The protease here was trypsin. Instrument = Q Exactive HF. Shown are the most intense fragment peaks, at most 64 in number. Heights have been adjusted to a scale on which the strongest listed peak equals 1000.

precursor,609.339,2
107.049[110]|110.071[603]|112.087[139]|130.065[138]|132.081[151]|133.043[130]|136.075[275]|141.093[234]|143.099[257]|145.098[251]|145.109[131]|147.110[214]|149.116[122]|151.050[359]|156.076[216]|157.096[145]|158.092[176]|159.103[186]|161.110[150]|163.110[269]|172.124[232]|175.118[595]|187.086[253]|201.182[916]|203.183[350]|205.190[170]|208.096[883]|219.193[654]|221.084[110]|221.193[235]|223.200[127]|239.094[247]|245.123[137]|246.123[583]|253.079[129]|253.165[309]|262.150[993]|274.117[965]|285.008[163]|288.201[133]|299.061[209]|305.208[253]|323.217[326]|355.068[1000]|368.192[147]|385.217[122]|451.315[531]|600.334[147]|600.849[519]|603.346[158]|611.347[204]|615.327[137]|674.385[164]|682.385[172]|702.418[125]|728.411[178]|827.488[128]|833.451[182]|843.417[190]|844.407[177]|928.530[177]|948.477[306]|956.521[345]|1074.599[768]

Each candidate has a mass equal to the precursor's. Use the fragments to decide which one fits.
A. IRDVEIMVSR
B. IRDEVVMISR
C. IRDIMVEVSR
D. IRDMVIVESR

Candidate D. How many b and y ions match? 6 for A, 6 for B, 7 for C and 11 for D.

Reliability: confident, 99%
Matched peaks:
y2	262.150
y1	175.118
b8	956.521
b2-NH3	253.165
y8	948.477
y7	833.451
b6	728.411
a8	928.530
y1-NH3	158.092
y5	603.346
b3-NH3	368.192
p-H2O++	600.334
imm. R-NH3	112.087
b5	615.327
y2-NH3	245.123
b7	827.488
y6	702.418
b3	385.217